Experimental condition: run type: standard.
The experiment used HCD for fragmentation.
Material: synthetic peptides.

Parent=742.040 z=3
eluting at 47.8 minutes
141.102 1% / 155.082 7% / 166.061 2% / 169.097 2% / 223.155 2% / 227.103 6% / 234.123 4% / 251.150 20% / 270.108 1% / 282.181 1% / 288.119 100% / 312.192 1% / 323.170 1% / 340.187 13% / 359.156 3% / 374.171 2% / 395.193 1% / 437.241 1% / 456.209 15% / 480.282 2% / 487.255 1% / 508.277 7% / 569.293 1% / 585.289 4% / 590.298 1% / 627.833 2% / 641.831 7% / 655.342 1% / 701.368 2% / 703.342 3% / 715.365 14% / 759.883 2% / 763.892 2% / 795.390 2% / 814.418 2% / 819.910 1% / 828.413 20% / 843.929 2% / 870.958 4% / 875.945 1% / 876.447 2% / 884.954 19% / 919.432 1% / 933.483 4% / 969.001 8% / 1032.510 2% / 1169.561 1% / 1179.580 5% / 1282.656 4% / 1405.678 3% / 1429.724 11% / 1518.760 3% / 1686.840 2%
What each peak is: 141.102 (PA-CO internal), 155.082 (PG internal), 169.097 (PA internal), 223.155 (a2), 227.103 (PE internal), 251.150 (b2), 270.108 (y3-H2O), 282.181 (LPA internal), 288.119 (y3), 323.170 (PAPG internal), 340.187 (PEL internal), 359.156 (y4), 374.171 (FPE internal), 437.241 (PELP internal), 456.209 (y5), 487.255 (IFPE internal), 508.277 (PELPA internal), 569.293 (y6), 585.289 (b11^2), 641.831 (b12^2), 715.365 (b13^2), 763.892 (b14^2), 795.390 (y8), 828.413 (b15^2), 875.945 (b16-H2O^2), 876.447 (b16-NH3^2), 884.954 (b16^2), 933.483 (b17^2), 969.001 (b18^2), 1169.561 (b11), 1282.656 (b12), 1429.724 (b13)
Peptide: LHPGPTNHLSDIFPELPAPGD (prob. 0.90)
Elemental formula: C101H150N26O31
Calculated mass: 2223.0960 Da
Intensity explained: 85%
Backbone bonds with an ion: 9 of 20
Observed mass: 2223.098 Da